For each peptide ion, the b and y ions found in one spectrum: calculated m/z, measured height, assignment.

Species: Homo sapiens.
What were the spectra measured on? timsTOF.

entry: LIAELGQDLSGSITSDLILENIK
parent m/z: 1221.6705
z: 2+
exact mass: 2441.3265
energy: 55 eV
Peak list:
374.240 <50> "y3+"
427.255 <69> "b4+"
503.282 <60> "y4+"
616.366 <55> "y5+"
725.419 <51> "b7+"
729.451 <47> "y6+"
840.446 <29> "b8+"
953.530 <40> "b9+"
957.562 <33> "y8+"
1040.562 <26> "b10+"
1097.584 <23> "b11+"
1145.641 <100> "y10+"
1258.725 <53> "y11+"
1402.779 <8> "y13+"
1489.811 <16> "y14+"

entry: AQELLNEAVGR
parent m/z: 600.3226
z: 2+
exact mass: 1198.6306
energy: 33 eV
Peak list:
329.146 <100> "b3+"
442.230 <47> "b4+"
531.289 <42> "y5+"
645.331 <72> "y6+"
758.416 <36> "y7+"
871.500 <20> "y8+"
1000.542 <47> "y9+"
1025.526 <7> "b10+"

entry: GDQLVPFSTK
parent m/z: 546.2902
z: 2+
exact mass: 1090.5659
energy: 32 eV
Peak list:
301.114 <26> "b3+"
335.193 <10> "y3+"
414.198 <25> "b4+"
482.261 <15> "y4+"
513.267 <21> "b5+"
579.314 <100> "y5+"
610.320 <20> "b6+"
678.382 <25> "y6+"
757.388 <15> "b7+"
791.466 <22> "y7+"
919.525 <17> "y8+"

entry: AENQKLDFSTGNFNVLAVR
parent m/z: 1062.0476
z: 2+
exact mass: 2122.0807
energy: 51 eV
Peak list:
345.224 <92> "y3+"
443.188 <98> "b4+"
458.309 <100> "y4+"
571.283 <49> "b5+"
684.367 <38> "b6+"
799.394 <40> "b7+"
1324.701 <92> "y12+"

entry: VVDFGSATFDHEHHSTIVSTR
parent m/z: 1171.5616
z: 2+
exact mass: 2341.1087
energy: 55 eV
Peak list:
199.144 <79> "b2+"
276.167 <69> "y2+"
575.351 <65> "y5+"
777.378 <100> "b8+"
900.490 <59> "y8+"
1166.591 <9> "y10+"
1303.650 <31> "y11+"

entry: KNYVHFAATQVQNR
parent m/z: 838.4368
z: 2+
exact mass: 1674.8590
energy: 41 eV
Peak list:
406.208 <55> "b3+"
417.220 <100> "y3+"
505.277 <67> "b4+"
642.336 <80> "b5+"
745.395 <60> "y6+"
789.404 <49> "b6+"
816.432 <61> "y7+"
860.441 <93> "b7+"
887.469 <96> "y8+"
1034.538 <48> "y9+"
1160.585 <11> "b10+"
1171.597 <62> "y10+"
1433.728 <39> "y12+"

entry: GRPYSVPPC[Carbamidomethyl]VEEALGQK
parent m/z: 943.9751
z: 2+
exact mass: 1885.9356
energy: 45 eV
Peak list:
332.193 <39> "y3+"
445.277 <78> "y4+"
474.246 <82> "b4+"
561.278 <100> "b5+"
645.357 <46> "y6+"
660.346 <68> "b6+"
774.399 <66> "y7+"
1227.604 <15> "y11+"
1242.594 <49> "b11+"
1371.636 <62> "b12+"
1612.779 <65> "b15+"

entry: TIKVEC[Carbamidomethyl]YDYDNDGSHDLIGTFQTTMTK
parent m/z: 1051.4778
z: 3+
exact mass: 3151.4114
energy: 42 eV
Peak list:
442.302 <96> "b4+"
480.249 <93> "y4+"
571.345 <27> "b5+"
581.296 <52> "y5+"
818.904 <98> "y15++"
856.423 <81> "y7+"
876.417 <55> "y16++"
933.439 <77> "y17++"
1009.466 <48> "b8+"
1014.492 <37> "y9+"
1287.556 <100> "b10+"
1405.600 <53> "y24++"